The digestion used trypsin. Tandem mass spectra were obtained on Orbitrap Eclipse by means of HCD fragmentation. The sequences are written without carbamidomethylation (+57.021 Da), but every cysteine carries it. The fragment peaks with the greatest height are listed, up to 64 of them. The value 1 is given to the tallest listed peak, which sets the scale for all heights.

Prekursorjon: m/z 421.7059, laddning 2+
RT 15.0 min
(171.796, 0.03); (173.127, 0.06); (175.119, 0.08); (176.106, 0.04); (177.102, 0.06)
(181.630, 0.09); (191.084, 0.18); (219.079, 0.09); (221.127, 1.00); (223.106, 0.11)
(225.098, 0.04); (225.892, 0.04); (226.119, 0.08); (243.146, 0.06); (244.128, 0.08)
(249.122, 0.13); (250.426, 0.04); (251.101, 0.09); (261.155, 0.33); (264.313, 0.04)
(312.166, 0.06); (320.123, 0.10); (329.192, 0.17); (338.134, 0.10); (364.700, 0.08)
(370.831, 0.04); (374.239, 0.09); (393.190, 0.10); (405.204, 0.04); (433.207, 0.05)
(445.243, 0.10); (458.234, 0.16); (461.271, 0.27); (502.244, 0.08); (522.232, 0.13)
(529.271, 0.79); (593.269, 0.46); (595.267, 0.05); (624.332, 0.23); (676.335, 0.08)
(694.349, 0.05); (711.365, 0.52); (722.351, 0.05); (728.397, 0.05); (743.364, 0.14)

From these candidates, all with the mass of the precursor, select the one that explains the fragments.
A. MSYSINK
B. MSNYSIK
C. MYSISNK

Select A (MSYSINK).

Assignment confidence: very high
Identified fragments: 711.37 [y6], 261.16 [y2], 461.27 [y4], 624.33 [y5], 191.08 [a2], 338.13 [internal SYS], 320.12 [internal SYS-H2O], 374.24 [y3], 219.08 [b2], 244.13 [y2-NH3], 243.15 [y2-H2O]